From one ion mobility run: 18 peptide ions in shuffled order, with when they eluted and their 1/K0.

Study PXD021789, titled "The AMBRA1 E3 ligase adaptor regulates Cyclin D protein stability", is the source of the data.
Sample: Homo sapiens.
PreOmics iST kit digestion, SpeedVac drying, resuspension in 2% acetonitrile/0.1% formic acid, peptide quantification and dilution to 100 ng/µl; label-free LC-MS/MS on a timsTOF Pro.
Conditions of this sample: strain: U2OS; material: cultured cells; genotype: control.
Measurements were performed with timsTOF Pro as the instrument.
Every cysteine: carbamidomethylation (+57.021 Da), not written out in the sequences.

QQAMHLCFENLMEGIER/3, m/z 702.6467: 27.9 min, 1/K0 0.897
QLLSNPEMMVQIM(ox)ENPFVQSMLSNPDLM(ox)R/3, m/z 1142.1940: 38.6 min, 1/K0 1.133
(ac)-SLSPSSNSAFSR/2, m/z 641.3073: 14.8 min, 1/K0 0.963
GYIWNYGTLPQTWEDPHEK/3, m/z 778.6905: 25.6 min, 1/K0 0.934
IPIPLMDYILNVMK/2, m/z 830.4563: 43.8 min, 1/K0 1.127
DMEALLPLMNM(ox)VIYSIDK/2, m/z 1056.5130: 43.4 min, 1/K0 1.211
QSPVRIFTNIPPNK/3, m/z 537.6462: 25.2 min, 1/K0 0.872
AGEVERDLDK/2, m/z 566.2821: 3.4 min, 1/K0 0.873
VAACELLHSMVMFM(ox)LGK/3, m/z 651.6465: 39.2 min, 1/K0 0.909
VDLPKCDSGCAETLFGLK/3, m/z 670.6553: 21.5 min, 1/K0 0.908
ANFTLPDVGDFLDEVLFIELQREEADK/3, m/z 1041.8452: 44.5 min, 1/K0 1.167
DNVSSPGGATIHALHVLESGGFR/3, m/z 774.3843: 25.7 min, 1/K0 0.962
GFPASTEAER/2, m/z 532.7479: 25.2 min, 1/K0 0.871
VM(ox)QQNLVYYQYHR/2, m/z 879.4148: 14.3 min, 1/K0 1.123
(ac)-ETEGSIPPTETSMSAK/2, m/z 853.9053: 13.8 min, 1/K0 1.075
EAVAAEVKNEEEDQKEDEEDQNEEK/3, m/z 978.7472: 9.6 min, 1/K0 1.040
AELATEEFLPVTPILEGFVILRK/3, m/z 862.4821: 41.2 min, 1/K0 1.087
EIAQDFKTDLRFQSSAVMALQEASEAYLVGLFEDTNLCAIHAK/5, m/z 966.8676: 43.8 min, 1/K0 1.131